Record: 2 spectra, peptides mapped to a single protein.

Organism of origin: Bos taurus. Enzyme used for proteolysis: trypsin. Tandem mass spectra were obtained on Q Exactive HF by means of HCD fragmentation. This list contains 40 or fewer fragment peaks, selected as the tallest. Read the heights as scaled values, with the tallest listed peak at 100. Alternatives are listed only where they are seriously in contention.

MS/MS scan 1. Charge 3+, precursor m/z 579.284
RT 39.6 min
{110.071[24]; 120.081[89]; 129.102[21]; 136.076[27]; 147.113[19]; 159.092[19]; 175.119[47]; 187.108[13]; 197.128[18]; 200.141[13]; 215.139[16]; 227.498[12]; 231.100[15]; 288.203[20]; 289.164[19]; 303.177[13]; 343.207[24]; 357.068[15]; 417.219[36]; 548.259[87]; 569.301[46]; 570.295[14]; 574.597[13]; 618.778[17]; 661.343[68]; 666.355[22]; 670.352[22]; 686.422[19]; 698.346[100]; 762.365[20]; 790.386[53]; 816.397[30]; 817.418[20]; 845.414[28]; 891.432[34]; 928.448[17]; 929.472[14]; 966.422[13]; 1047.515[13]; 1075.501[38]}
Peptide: RVSPEEFTEIMNQR (almost certain, 99%)
Matched peaks: 120.081: b2-NH3^2, 175.119: y1, 187.108: int. VS, 303.177: y2, 343.207: b3, 417.219: y3, 548.259: y4, 569.301: b5, 661.343: y5, 670.352: a6, 698.346: b6, 790.386: y6, 817.418: a7, 845.414: b7, 891.432: y7, 928.448: b8-H2O, 1047.515: a9, 1075.501: b9

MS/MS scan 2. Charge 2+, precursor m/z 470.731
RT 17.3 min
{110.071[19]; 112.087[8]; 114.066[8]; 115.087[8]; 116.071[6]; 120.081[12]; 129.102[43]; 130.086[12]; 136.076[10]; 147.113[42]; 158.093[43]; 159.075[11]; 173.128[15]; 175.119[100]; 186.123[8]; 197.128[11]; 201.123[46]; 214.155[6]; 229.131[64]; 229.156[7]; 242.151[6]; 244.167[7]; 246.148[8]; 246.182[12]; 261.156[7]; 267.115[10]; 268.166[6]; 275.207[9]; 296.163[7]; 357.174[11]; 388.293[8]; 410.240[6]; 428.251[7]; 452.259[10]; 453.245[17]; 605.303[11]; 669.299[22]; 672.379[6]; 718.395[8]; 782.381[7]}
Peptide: ASLNM[Oxidation]FNK (almost certain, 99%)
Matched peaks: 120.081: Imm-F, 129.102: y1-H2O, 130.086: y1-NH3, 147.113: y1, 159.075: b2, 244.167: a3, 261.156: y2, 605.303: y5-CH4SO, 669.299: y5, 782.381: y6

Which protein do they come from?
Hydroxymethylglutaryl-CoA synthase, mitochondrial (HMGCS2, Q2KIE6).

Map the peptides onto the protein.
ASLNMFNK (359-366), RVSPEEFTEIMNQR (454-467).

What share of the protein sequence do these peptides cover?
22 of 508 residues, which is 4%.